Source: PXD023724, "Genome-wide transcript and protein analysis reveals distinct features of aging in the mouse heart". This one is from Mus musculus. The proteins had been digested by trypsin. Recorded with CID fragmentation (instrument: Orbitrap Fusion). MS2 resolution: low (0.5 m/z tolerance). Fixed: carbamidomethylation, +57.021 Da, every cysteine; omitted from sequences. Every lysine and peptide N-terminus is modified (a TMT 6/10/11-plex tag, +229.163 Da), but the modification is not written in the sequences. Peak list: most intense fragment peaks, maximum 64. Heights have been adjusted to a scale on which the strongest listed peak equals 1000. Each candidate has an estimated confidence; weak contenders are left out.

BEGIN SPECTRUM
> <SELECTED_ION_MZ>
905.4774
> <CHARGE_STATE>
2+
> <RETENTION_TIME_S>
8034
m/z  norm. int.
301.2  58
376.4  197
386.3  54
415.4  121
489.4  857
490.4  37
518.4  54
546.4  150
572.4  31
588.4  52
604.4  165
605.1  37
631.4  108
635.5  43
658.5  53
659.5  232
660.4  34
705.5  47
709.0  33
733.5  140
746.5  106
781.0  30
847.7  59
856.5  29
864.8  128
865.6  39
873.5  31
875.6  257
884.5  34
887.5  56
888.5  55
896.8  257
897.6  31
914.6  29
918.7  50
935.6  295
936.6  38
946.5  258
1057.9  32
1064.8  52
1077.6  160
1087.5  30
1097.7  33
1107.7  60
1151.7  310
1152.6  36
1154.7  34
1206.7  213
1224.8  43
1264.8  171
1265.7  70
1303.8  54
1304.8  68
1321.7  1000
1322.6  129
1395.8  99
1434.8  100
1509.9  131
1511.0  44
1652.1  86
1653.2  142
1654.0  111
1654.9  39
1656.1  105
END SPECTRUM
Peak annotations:
301.2,b1
376.4,y1
415.4,b2
489.4,y2
490.4,y2 M+1
518.4,a3
546.4,b3
604.4,y3
631.4,a4
659.5,b4
660.4,b4 M+1
733.5,y4
746.5,b5
875.6,b6
896.8,p-H2O^2
935.6,y6
936.6,y6 M+1
946.5,b7
1064.8,y7
1077.6,b8
1151.7,y8
1152.6,y8 M+1
1206.7,b9
1264.8,y9
1265.7,y9 M+1
1303.8,b10-H2O
1304.8,b10-NH3
1321.7,b10
1322.6,b10 M+1
1395.8,y10
1434.8,b11
1509.9,y11
1511.0,y11 M+1
Call: ANMLSEAMEDLK
Confidence: 0.99
Alternative assignments: none in contention
Modifications: only the fixed ones | Mass error: -0.9 ppm | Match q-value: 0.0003 | Organism: Mus musculus | Observed mass: 1808.940 Da | Stretches of unproven order: none